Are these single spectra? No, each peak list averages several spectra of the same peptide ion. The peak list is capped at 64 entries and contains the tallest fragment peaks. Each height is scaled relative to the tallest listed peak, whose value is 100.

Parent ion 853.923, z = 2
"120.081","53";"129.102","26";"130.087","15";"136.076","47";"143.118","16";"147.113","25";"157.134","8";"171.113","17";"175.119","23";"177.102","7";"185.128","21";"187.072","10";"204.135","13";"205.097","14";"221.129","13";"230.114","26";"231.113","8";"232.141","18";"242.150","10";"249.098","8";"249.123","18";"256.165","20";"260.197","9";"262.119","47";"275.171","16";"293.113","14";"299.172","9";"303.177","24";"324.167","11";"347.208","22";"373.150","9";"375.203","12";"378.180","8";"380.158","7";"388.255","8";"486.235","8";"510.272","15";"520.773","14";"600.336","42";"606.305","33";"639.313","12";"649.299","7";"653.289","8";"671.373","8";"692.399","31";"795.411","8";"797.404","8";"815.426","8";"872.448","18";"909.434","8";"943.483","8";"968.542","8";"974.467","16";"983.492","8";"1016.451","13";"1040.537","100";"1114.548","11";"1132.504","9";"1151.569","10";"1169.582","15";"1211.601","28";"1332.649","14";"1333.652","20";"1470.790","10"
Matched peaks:
  147.11 y1
  204.14 y2
  275.17 y3
  388.26 y4
  600.34 y6
  671.37 y7
  815.43 y9
  872.45 y10
  943.48 y11
  1040.54 y12
  520.77 y12++
  1169.58 y13
  1332.65 y14
  205.10 b2
  262.12 b3
  375.20 b4
  129.10 y1-H2O
  130.09 y1-NH3
  1151.57 y13-H2O
  649.30 b6-H2O
  177.10 a2
  347.21 a4
  143.12 internal-GL-CO
  157.13 internal-IA-CO
  171.11 internal-GL
  185.13 internal-IA
  242.15 internal-IAG
  293.11 internal-YE
  120.08 imm. F
  136.08 imm. Y
  1333.65 y14 iso1
Rank 1: GFGLYEPAGGSAPDIAGK [confident]
Mods: none | Calculated monoisotopic mass: 1705.8312 Da | Intensity explained: 59% | Cleavages seen: 14 of 17 | Protein: 3-isopropylmalate dehydrogenase (leuB, P30125) | Residues: 276-293 | Residues whose order the peaks leave open: G1-F2, G10-S11, P13-D14

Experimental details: Source species: Escherichia coli. Fragmentation was carried out by HCD.